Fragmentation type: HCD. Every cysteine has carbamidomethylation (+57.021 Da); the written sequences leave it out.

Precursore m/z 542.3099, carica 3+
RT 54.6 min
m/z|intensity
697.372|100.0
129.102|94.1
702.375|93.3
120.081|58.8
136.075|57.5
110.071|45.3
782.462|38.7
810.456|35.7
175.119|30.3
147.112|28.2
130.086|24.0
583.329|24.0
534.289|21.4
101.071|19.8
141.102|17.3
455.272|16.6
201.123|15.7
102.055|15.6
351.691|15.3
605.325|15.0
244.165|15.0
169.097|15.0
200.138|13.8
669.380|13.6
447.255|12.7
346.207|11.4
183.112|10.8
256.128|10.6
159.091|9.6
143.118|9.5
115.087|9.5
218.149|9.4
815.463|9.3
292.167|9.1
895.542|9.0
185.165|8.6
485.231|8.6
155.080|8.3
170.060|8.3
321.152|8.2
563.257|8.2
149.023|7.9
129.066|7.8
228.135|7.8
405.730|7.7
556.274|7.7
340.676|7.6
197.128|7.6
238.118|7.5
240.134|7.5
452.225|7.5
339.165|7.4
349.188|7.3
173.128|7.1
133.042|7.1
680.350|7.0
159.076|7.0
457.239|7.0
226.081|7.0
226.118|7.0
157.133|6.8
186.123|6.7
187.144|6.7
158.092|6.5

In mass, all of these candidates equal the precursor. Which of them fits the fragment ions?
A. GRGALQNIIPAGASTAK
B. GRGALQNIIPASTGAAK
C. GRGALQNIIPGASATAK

B (GRGALQNIIPASTGAAK). The number of matched b and y ions is 14 for A, 16 for B and 13 for C.

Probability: 99%
Annotation: y1 = 147.112, y2 = 218.149, y4 = 346.207, y5 = 447.255, y6 = 534.289, y7 = 605.325, y8 = 702.375, y8(2+) = 351.691, y9 = 815.463, b5 = 455.272, b6 = 583.329, b6(2+) = 292.167, b7 = 697.372, b7(2+) = 349.188, b8 = 810.456, b8(2+) = 405.730, y1-H2O = 129.102, y1-NH3 = 130.086, y2-H2O = 200.138, y2-NH3 = 201.123, b7-NH3 = 680.350, b7-NH3(2+) = 340.676, a7 = 669.380, a8 = 782.462, GA internal = 129.066, PA-CO internal = 141.102, AS internal = 159.076, PA internal = 169.097, NI internal = 228.135, PAS-H2O internal = 238.118, PAS internal = 256.128, PASTGA internal = 485.231, imm(Q) = 101.071